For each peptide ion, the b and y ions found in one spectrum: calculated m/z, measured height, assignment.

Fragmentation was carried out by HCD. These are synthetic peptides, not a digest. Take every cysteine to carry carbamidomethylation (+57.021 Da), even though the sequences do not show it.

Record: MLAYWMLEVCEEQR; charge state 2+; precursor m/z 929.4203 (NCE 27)
175.119 6 y1
245.132 34 b2
303.178 11 y2
316.169 70 b3
432.220 9 y3
479.232 17 b4
561.263 13 y4
665.312 32 b5
690.308 6 y10(2+)
721.293 56 y5
771.839 6 y11(2+)
796.352 21 b6
820.362 53 y6
909.436 9 b7
949.404 87 y7
1038.479 8 b8
1062.488 100 y8
1137.547 5 b9
1193.529 100 y9
1379.608 66 y10
1542.672 13 y11
1613.709 8 y12

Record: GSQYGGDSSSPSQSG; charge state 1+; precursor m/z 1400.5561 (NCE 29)
273.119 7 b3
291.130 6 y3
378.162 2 y4
436.183 3 b4
475.215 100 y5
493.204 4 b5
550.226 3 b6
562.247 37 y6
649.279 6 y7
665.253 6 b7
736.311 10 y8
752.285 11 b8
839.317 6 b9
851.338 2 y9
926.349 24 b10
965.381 16 y11
1023.401 2 b11
1110.433 8 b12
1128.444 11 y12
1238.492 11 b13
1256.503 3 y13
1325.524 6 b14

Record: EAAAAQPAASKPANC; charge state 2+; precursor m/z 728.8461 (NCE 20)
179.048 2 y1
201.087 2 b2
272.124 6 b3
293.091 3 y2
343.161 10 b4
364.129 1 y3
414.198 18 b5
458.221 2 y9(2+)
461.181 11 y4
522.251 5 y10(2+)
542.257 47 b6
557.769 1 y11(2+)
589.276 5 y5
593.288 3 y12(2+)
628.806 5 y13(2+)
639.310 1 b7
639.826 2 b14(2+)
664.325 1 y14(2+)
676.308 9 y6
710.347 2 b8
747.345 6 y7
781.384 4 b9
818.383 3 y8
868.416 2 b10
915.435 100 y9
996.511 4 b11
1043.494 10 y10
1093.564 1 b12
1114.531 8 y11
1164.601 1 b13
1185.568 2 y12
1256.605 1 y13
1278.644 1 b14

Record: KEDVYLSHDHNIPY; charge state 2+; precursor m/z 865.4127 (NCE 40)
182.081 5 y1
258.145 10 b2
279.134 100 y2
373.172 16 b3
392.218 2 y3
472.240 6 b4
544.256 4 b9(2+)
612.786 6 b10(2+)
635.304 5 b5
669.807 6 b11(2+)
726.349 1 b12(2+)
748.388 5 b6
835.420 3 b7
972.479 3 b8
1087.505 10 b9
1224.564 2 b10
1338.607 4 b11

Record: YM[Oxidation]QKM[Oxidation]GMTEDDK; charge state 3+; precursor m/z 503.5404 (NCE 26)
147.113 17 y1
262.140 100 y2
304.132 7 y5(2+)
311.106 28 b2
357.651 6 b5(2+)
377.167 13 y3
386.162 9 b6(2+)
439.165 8 b3
451.682 12 b7(2+)
471.681 6 y8(2+)
502.206 7 b8(2+)
506.209 19 y4
535.728 20 y9(2+)
566.727 7 b9(2+)
567.260 13 b4
599.758 62 y10(2+)
607.257 83 y5
624.241 61 b10(2+)
673.275 83 y11(2+)
681.754 9 b11(2+)
714.295 2 b5
738.297 10 y6
771.316 8 b6
795.319 31 y7
902.357 7 b7
942.354 6 y8

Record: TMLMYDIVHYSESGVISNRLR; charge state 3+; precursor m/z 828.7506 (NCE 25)
175.119 12 y1
233.095 66 b2
346.180 54 b3
477.220 14 b4
609.333 9 y11(2+)
690.865 13 y12(2+)
759.395 30 y13(2+)
808.929 40 y14(2+)
865.471 28 y15(2+)
922.984 58 y16(2+)
1004.516 100 y17(2+)
1070.036 85 y18(2+)
1126.578 100 y19(2+)

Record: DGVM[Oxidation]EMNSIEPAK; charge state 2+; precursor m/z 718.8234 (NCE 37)
147.113 22 y1
173.056 6 b2
218.150 21 y2
272.124 13 b3
315.203 100 y3
419.159 4 b4
444.245 11 y4
548.202 4 b5
557.329 5 y5
644.361 10 y6
758.404 14 y7
889.445 17 y8
1018.487 15 y9
1165.523 4 y10

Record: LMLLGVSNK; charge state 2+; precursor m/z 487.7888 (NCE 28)
147.113 3 y1
245.132 56 b2
261.156 6 y2
309.184 1 y6(2+)
348.188 16 y3
358.216 21 b3
365.727 2 y7(2+)
431.247 1 y8(2+)
447.256 5 y4
471.300 1 b4
504.278 56 y5
528.321 1 b5
617.362 51 y6
714.422 1 b7
730.446 100 y7
828.465 1 b8
861.486 23 y8

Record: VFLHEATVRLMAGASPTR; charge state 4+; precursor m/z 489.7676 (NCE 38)
175.119 88 y1
187.113 24 y3(2+)
247.144 19 b2
276.167 26 y2
373.219 61 y3
460.251 30 y4
497.287 4 b4
527.296 16 b9(2+)
531.289 6 y5
532.947 33 y15(3+)
579.824 4 y11(2+)
583.838 5 b10(2+)
588.310 17 y6
630.348 16 y12(2+)
659.347 14 y7
665.867 72 y13(2+)
713.387 4 b13(2+)
730.388 100 y14(2+)
790.388 18 y8
798.917 27 y15(2+)
903.472 15 y9